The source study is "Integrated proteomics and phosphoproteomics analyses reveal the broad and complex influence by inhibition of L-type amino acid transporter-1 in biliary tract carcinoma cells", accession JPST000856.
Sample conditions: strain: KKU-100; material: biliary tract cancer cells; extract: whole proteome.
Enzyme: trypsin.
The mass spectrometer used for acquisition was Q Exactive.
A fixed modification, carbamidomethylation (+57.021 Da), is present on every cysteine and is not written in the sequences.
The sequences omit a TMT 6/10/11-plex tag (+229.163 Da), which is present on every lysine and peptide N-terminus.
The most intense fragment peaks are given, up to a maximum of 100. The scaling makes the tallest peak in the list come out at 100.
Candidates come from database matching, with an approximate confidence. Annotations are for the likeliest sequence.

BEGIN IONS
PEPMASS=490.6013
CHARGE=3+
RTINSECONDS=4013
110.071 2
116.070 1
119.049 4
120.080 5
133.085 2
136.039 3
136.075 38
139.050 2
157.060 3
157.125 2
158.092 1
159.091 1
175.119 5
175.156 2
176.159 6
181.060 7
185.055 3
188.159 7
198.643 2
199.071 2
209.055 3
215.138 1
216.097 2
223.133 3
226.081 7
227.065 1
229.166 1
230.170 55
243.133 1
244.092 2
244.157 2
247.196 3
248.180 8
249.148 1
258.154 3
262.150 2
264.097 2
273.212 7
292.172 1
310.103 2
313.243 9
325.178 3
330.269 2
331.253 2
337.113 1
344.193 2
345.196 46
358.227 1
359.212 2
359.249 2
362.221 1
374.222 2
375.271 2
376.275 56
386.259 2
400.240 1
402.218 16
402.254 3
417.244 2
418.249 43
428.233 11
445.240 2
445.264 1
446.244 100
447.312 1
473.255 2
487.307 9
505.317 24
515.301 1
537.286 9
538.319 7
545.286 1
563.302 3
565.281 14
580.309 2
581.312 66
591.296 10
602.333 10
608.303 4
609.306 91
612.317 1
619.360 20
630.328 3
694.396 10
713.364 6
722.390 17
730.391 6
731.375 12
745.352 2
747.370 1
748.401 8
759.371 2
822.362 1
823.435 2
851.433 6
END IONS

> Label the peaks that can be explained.
mz,ion
136.075,imm(Y)
215.138,int IE-CO
216.097,int EN-CO
226.081,int EN-H2O
230.170,tag ion
243.133,int IE
244.092,int EN
244.157,y2-H2O++
345.196,b1
359.249,y1-NH3
376.275,y1
418.249,a2
428.233,b2-H2O
446.244,b2
487.307,y2-H2O
505.317,y2
563.302,y7++
581.312,a3
591.296,b3-H2O
602.333,y3-NH3
609.306,b3
619.360,y3
694.396,a4
722.390,b4
730.391,y4-H2O
731.375,y4-NH3
748.401,y4
823.435,a5
851.433,b5

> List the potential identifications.
1) DTYIENEK - 99%